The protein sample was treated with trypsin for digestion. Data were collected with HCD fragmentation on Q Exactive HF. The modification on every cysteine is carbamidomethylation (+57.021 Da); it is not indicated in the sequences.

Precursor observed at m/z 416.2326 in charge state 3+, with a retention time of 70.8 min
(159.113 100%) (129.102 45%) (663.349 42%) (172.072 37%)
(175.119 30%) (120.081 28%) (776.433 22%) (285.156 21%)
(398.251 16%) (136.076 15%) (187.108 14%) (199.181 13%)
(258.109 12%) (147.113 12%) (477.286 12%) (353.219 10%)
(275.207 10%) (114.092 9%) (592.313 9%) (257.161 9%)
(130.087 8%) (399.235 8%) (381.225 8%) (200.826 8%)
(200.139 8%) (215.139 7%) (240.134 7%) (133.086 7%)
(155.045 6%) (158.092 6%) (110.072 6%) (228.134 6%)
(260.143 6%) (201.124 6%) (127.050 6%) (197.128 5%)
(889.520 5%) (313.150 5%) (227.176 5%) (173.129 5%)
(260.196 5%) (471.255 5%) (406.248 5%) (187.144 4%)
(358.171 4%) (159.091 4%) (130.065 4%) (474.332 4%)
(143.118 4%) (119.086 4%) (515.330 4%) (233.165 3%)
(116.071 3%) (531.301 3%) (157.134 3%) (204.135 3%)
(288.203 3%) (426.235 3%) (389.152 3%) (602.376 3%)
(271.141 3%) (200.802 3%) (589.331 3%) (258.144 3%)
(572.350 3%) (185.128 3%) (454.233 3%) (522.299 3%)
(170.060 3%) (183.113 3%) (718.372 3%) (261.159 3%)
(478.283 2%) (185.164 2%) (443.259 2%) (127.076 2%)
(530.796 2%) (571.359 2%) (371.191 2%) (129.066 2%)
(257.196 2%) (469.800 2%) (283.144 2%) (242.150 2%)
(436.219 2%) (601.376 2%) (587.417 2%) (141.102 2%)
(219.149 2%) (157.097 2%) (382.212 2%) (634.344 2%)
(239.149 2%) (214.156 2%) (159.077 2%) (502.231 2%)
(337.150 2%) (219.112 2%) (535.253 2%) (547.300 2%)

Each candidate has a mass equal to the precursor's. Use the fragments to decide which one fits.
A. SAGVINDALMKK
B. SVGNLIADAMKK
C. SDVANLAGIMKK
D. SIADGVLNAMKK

Select B (SVGNLIADAMKK). Matched b and y fragment ions: 4 for A, 13 for B, 3 for C and 6 for D.

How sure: 99%
Explained peaks:
147.113	y1
275.207	y2
406.248	y3
477.286	y4
239.149	y4++
592.313	y5
663.349	y6
776.433	y7
889.520	y8
530.796	y10++
187.108	b2
358.171	b4
471.255	b5
129.102	y1-H2O
130.087	y1-NH3
257.196	y2-H2O
454.233	b5-NH3
159.113	a2
443.259	a5
258.109	internal-ADA
271.141	internal-VGN
285.156	internal-GNL
371.191	internal-IADA
389.152	internal-ADAM